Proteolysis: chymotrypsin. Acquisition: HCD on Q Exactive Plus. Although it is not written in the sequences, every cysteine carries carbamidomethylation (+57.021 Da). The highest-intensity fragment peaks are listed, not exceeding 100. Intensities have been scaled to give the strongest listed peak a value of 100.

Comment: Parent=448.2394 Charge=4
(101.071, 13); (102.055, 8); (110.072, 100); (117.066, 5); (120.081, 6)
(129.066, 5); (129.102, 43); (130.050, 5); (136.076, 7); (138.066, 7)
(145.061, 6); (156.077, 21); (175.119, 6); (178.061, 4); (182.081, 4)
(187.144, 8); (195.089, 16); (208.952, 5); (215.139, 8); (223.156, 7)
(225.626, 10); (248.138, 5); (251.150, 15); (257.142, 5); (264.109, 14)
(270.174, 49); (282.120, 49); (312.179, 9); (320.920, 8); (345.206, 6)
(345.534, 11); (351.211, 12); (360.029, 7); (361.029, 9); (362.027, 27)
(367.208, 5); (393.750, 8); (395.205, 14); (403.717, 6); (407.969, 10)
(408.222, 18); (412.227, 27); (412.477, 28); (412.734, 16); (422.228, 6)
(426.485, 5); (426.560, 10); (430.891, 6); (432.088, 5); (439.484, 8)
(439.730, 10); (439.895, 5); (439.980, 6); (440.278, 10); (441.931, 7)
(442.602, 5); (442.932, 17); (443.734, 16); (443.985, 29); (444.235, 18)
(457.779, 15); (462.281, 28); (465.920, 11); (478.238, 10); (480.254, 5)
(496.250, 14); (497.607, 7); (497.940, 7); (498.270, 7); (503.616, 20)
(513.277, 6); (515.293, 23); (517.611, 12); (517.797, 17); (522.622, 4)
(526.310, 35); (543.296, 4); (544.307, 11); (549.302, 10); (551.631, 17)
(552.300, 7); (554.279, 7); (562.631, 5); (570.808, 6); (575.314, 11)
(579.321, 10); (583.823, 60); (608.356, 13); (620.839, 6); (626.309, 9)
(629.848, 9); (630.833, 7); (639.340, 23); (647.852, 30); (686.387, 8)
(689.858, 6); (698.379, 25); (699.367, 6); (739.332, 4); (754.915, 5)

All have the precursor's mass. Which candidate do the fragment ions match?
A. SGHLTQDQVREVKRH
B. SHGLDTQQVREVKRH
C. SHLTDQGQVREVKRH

SGHLTQDQVREVKRH, listed as A. The b and y ions that match come to 20 for A, 16 for B and 10 for C.

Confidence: 99%
Marked peaks: 101.071: Imm-Q; 102.055: Imm-E; 110.072: Imm-H; 117.066: a2; 138.066: y1-H2O; 145.061: b2; 156.077: y1; 187.144: LT-CO internal; 195.089: GH internal; 215.139: LT internal; 223.156: HL-CO internal; 251.150: HL internal; 264.109: b3-H2O; 270.174: y4^2; 282.120: b3; 312.179: y2; 351.211: y8^3; 367.208: a4; 395.205: b4; 412.227: y13^4; 412.477: y13^4 M+1; 426.485: y14^4; 440.278: y3; 443.734: parent-H2O^4; 443.985: parent-NH3^4; 444.235: parent-NH3^4 M+1; 462.281: y7^2; 465.920: y11^3; 478.238: b5-H2O; 480.254: HLTQ internal; 496.250: b5; 503.616: y12^3; 513.277: QVRE internal; 517.797: y8-NH3^2; 526.310: y8^2; 549.302: y13^3; 575.314: y9-NH3^2; 583.823: y9^2; 626.309: b11^2; 639.340: y10-NH3^2; 647.852: y10^2; 689.858: y11-NH3^2; 698.379: y11^2; 739.332: b7; 754.915: y12^2